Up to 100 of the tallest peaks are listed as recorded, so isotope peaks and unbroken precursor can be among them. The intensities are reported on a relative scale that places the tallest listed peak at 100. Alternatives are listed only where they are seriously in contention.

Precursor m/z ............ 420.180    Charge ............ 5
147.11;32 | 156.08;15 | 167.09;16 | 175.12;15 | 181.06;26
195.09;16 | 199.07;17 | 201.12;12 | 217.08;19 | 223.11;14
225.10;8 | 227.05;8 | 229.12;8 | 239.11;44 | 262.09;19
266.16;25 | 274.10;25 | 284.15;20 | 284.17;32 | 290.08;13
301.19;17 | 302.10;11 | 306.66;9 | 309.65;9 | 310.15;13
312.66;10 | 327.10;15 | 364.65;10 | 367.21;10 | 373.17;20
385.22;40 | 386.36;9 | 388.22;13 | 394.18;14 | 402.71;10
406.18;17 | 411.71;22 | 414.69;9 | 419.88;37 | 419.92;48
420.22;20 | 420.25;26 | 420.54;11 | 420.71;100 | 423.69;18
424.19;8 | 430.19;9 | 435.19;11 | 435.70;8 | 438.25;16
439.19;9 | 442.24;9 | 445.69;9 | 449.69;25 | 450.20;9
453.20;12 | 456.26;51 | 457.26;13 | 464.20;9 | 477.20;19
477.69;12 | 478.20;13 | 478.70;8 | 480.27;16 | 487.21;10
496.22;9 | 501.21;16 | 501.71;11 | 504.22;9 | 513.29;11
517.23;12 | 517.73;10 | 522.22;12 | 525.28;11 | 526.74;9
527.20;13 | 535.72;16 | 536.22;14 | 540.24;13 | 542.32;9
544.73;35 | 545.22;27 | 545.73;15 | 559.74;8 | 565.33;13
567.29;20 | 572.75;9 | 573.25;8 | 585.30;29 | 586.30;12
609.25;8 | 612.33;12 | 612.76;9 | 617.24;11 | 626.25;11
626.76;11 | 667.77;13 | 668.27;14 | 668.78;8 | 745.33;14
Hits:
1. (+57.02)-DEYERHNSYTC(+57.02)EATHK (confidence 60%)
2. DE(+57.02)YERHNSYTC(+57.02)EATHK (confidence 5%)
Observed mass: 2095.864 Da
Labelled peaks (first sequence): 456.26 (y4) | 385.22 (y3) | 544.73 (b8++) | 284.17 (y2) | 147.11 (y1) | 585.30 (y5) | 545.22 (b8++ M+1) | 274.10 (a2) | 266.16 (y2-H2O) | 284.15 (y5-H2O++) | 567.29 (y5-H2O) | 373.17 (y6++) | 423.69 (y7++) | 501.21 (b7++) | 438.25 (y4-H2O) | 535.72 (b8-H2O++) | 545.73 (b8++ M+2) | 745.33 (y6) | 668.27 (b10-NH3++) | 536.22 (b8-H2O++ M+1) | 310.15 (int. ATH) | 667.77 (b10-H2O++) | 457.26 (y4 M+1) | 586.30 (y5 M+1) | 501.71 (b7++ M+1) | 617.24 (b9-H2O++) | 626.25 (b9++) | 626.76 (b9++ M+1) | 302.10 (b2) | 367.21 (y3-H2O) | 364.65 (y6-NH3++) | 439.19 (int. EATH) | 414.69 (y7-H2O++) | 496.22 (y8-H2O++) | 424.19 (y7++ M+1) | 668.78 (b10-NH3++ M+1)

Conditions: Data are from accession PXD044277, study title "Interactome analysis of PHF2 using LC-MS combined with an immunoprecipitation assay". The sample was prepared from Homo sapiens. The sample: strain: HepG2; material: cells; genotype: overexpression of Flag/SBP-tagged PHF2; extract: anti-Flag affinity pull-down; treatment: bait: Flag/SBP-PHF2. The protease used was trypsin. Data were collected with HCD fragmentation on Q Exactive.